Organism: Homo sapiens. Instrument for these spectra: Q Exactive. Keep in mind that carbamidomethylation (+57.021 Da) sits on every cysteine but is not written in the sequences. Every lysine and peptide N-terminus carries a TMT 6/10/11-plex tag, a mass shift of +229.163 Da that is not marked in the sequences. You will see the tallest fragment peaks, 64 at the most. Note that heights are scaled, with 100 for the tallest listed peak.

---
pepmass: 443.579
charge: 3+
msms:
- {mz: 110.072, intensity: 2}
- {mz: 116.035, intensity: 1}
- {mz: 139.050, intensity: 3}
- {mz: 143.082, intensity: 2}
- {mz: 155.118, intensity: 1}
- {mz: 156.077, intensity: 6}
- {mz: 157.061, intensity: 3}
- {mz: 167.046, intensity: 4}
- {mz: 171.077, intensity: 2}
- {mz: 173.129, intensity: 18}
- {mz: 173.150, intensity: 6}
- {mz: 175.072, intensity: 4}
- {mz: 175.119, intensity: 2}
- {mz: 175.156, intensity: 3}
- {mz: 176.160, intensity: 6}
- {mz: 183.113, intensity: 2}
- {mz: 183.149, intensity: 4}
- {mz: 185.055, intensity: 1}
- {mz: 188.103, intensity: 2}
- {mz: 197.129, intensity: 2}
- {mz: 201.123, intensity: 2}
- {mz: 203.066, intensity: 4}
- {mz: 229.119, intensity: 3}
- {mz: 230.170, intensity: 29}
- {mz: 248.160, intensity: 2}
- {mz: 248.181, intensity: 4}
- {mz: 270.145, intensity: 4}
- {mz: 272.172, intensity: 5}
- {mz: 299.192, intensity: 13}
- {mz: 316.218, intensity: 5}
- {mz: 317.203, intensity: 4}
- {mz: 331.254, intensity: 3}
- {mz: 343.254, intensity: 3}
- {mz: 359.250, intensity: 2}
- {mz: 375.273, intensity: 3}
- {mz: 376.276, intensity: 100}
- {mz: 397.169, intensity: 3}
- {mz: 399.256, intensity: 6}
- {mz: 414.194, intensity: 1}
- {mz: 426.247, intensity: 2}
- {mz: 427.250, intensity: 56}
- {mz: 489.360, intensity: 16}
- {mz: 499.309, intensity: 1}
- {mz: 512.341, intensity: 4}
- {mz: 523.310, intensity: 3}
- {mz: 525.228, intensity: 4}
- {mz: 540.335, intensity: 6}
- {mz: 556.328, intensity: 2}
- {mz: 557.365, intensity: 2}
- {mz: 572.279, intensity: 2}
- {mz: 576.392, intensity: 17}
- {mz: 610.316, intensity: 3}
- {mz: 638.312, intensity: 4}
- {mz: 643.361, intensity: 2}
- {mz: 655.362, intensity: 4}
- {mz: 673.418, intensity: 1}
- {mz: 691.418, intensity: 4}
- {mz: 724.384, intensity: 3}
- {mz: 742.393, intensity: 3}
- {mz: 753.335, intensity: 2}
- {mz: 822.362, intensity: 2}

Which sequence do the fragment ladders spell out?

With m/z 443.579 and charge 3+, the precursor has a neutral mass of 1327.715 Da.

We read the y series from the C-terminus, starting from water plus a proton (19.018):
y1 376.276: +357.258 = K(+229.16)
y2 489.360: +113.084 = L/I
y3 576.392: +87.032 = S
y4 691.418: +115.026 = D
The last y ion falls 637.30 short of MH+, which corresponds to residues not identified by this step

Stepping through the b ions from the N-terminus, beginning from a proton (1.007):
b1 397.169: +396.162 = S(+79.97) with the terminal +229.16
b2 525.228: +128.059 = Q
b3 638.312: +113.084 = L/I
b4 753.335: +115.023 = D
From the last b ion to the whole peptide (MH+, less water): 557.38 = residues not identified by this step

Spectrum assigned to S[Phospho]QLDSLK (calc. 1327.715 Da). These steps cannot tell L from I.

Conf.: secure
Assigned peaks: 173.129 [int(SL-CO)], 175.072 [int(DS-CO)], 183.113 [int(SL-H2O)], 185.055 [int(DS-H2O)], 201.123 [int(SL)], 203.066 [int(DS)], 229.119 [int(LD)], 230.170 [tag ion], 359.250 [y1-NH3+], 376.276 [y1+], 397.169 [b1+], 427.250 [b2-H3PO4+], 489.360 [y2+], 525.228 [b2+], 540.335 [b3-H3PO4+], 576.392 [y3+], 610.316 [a3+], 638.312 [b3+], 655.362 [b4-H3PO4+], 673.418 [y4-H2O+], 691.418 [y4+], 742.393 [b5-H3PO4+], 753.335 [b4+], 822.362 [b5-H2O+]